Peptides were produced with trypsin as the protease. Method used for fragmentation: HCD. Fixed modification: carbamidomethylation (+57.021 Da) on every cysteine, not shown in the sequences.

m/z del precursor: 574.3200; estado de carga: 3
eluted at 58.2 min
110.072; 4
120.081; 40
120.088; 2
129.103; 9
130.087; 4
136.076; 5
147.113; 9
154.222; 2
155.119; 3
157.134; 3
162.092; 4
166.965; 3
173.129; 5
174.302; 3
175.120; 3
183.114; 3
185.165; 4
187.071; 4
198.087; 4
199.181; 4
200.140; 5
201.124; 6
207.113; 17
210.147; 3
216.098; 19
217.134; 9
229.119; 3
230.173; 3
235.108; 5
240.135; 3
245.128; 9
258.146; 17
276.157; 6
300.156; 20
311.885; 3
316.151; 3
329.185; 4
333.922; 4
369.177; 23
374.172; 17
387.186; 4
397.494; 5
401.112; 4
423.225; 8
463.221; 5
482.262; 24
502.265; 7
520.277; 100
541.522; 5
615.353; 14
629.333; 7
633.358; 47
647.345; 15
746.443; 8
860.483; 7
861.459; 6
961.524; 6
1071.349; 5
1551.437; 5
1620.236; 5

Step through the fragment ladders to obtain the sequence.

Precursor at m/z 574.3200 and 3+, hence neutral mass 1719.938 Da.

From the C-terminus, the y series, with water plus one proton (19.018) as its origin:
y1 147.113: +128.095 = K
y2 276.157: +129.044 = E
y3 423.225: +147.068 = F
y4 520.277: +97.052 = P
y5 633.358: +113.081 = L/I
y6 746.443: +113.085 = L/I
y7 860.483: +114.040 = N
y8 961.524: +101.041 = T
Subtract the last y ion from the whole peptide (MH+): 759.42 = a gap of unknown composition

b series, read from the N-terminus, starting from a proton (1.007):
b2 235.108: +234.101 = a gap that could be A + Y, or F + S, or H + P
b4 463.221: +228.113 = a gap that could be D + L/I, or E + V, or M + P
b6 647.345: +184.124 = a gap that could be A + L/I
b8 861.459: +214.114 = a gap that could be D + V, or L/I + T

Between the cleavages of b 647.345 and y 961.524, by the precursor mass: 113.08 = L/I

Reading, N- to C-terminus: <234.101><228.113><184.124>LTNLLPFEK (unresolved stretches are given as masses). Each L may be isoleucine.

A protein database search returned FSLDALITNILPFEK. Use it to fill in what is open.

The gap of 234.101 is FS, calculated 234.100.
The gap of 228.113 is LD, calculated 228.111.
The gap of 184.124 is AL, calculated 184.121.
The whole peptide comes to 1719.945 Da, against 1719.938 measured.

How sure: fairly high
Fragment matches: y1 (147.11), y2 (276.16), y3 (423.23), y4 (520.28), y5 (633.36), y6 (746.44), y7 (860.48), y8 (961.52), b2 (235.11), b4 (463.22), b6 (647.35), b8 (861.46), y1-H2O (129.10), y1-NH3 (130.09), y2-H2O (258.15), y4-H2O (502.27), y5-H2O (615.35), b6-H2O (629.33), a2 (207.11), int(SL-CO) (173.13), int(SL-H2O) (183.11), int(DA) (187.07), int(TN-H2O) (198.09), int(SL) (201.12), int(TN) (216.10), int(PF-CO) (217.13), int(LD) (229.12), int(PF) (245.13), int(LDA) (300.16), int(SLD) (316.15), int(ITN) (329.19), int(PFE) (374.17), int(SLDA) (387.19), Imm-F (120.08)